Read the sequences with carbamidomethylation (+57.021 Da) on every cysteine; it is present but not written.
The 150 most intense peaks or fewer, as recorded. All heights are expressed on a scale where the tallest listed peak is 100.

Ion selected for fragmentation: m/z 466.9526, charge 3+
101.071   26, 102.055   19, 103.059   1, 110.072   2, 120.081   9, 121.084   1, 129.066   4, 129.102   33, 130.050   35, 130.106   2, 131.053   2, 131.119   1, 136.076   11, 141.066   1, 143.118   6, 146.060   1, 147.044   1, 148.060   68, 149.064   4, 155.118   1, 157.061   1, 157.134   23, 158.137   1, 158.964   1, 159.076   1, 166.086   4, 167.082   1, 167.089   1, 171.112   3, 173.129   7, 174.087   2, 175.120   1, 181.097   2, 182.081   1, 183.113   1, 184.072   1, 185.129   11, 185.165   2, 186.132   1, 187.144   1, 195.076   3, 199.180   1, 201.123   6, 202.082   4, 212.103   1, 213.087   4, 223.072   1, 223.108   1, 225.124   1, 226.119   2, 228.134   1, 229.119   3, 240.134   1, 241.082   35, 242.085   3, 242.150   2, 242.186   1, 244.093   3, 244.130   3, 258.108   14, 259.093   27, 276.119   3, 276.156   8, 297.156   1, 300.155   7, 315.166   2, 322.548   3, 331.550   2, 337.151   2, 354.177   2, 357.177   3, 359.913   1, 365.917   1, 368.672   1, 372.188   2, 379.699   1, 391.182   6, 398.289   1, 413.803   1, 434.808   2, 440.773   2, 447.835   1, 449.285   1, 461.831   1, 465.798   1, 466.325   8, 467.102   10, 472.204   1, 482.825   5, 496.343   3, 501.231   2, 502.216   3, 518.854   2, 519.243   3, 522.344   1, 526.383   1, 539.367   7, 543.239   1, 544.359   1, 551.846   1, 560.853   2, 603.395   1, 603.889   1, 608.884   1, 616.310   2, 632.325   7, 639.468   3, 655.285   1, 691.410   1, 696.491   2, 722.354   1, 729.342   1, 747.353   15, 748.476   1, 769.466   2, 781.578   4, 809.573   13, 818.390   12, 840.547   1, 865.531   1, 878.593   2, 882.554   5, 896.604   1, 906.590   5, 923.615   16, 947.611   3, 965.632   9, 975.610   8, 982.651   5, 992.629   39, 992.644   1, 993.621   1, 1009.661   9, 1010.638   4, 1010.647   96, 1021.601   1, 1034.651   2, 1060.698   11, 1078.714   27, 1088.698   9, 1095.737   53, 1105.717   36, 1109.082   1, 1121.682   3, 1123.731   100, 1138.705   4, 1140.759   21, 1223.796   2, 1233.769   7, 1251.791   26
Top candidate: IKRKLGINSLQE
Match confidence: firm, 99%
Alternative assignments: none in contention
Calculated monoisotopic mass: 1397.8354 Da
Intensity explained: 58%
Cleavages seen: 10 of 11
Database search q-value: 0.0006
Protein match: Tumor protein D52 (TPD52, P55327)
Protein's organism: Homo sapiens
Order not fixed by the main ion series: I1-K2
Assignments:
m/z 148.060: y1
m/z 276.119: y2
m/z 242.186: b2
m/z 398.289: b3
m/z 526.383: b4
m/z 639.468: b5
m/z 696.491: b6
m/z 809.573: b7
m/z 923.615: b8
m/z 1010.647: b9
m/z 1123.731: b10
m/z 1251.791: b11
m/z 130.050: y1-18
m/z 258.108: y2-18
m/z 259.093: y2-17
m/z 906.590: b8-17
m/z 992.629: b9-18
m/z 1105.717: b10-18
m/z 781.578: a7
m/z 982.651: a9
m/z 1095.737: a10
m/z 1223.796: a11
m/z 143.118: int LG-28
m/z 171.112: int LG
m/z 173.129: int SL-28
m/z 174.087: int NS-28
m/z 183.113: int SL-18
m/z 184.072: int NS-18
m/z 201.123: int SL
m/z 202.082: int NS
m/z 228.134: int IN
m/z 242.150: int LQ
m/z 297.156: int INS-18
m/z 315.166: int INS
m/z 372.188: int GINS
m/z 101.071: immonium Q
m/z 102.055: immonium E
m/z 103.059: immonium E isotope
m/z 131.053: y1-18 isotope
m/z 149.064: y1 isotope

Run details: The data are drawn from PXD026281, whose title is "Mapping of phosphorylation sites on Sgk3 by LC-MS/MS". The sample material stems from Homo sapiens. Sample conditions: strain: HEK 293T cells (expression host); material: purified recombinant Sgk3 protein; extract: GluC digest. The proteins were cleaved with Glu-C. MS/MS acquired on Q Exactive. Where isotope peaks gave a fragment's charge, it was converted to its singly charged m/z.